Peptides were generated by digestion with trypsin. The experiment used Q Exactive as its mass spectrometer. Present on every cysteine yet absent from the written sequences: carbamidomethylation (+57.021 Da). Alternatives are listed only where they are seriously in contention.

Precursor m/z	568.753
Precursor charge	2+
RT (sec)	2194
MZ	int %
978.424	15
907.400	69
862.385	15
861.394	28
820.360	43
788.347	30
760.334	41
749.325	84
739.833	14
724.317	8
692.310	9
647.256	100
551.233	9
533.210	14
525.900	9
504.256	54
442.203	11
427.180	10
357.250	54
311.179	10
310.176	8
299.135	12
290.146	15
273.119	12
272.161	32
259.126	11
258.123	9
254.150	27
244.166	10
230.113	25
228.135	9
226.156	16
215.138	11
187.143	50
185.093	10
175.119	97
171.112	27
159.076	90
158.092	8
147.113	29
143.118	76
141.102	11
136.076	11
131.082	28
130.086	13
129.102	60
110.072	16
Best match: TGASAGCLEDR
P(correct): 99%
Formula: C43H73N15O19S; Theoretical neutral mass: 1135.4928 Da; Backbone bonds with an ion: 7 of 10; Neutral mass: 1135.491 Da; Residues whose order the peaks leave open: T1-G2, C7-E9
Explained peaks:
- 175.119: y1
- 290.146: y2
- 692.310: y5
- 749.325: y6
- 820.360: y7
- 907.400: y8
- 978.424: y9
- 159.076: b2
- 230.113: b3
- 158.092: y1-17
- 273.119: y2-17
- 299.135: b4-18
- 131.082: a2